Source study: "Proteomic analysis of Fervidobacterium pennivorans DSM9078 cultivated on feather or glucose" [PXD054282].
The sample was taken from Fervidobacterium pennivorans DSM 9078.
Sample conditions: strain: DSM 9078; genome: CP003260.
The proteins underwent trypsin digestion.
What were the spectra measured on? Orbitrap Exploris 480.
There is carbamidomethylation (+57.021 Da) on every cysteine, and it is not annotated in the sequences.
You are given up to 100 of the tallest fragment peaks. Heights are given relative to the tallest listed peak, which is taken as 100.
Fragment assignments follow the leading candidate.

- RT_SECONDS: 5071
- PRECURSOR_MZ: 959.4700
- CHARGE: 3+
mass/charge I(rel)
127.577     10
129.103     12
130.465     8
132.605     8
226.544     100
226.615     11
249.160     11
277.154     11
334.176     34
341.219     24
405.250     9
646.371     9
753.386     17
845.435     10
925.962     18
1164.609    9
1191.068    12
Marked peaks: {"341.219": "y3", "925.962": "y16++", "277.154": "b2", "334.176": "b3", "129.103": "y1-H2O", "249.160": "a2"}
Call: LYGVPYAFDGPALM[Oxidation]YNKDYVQNPPK
Probability correct: 30%
Competing matches: IYGVPYAFDGPALM[Oxidation]YNKDYVQNPPK (confidence 30%)
The I/L forms fit the peaks equally well.
Measured neutral mass: 2875.388 Da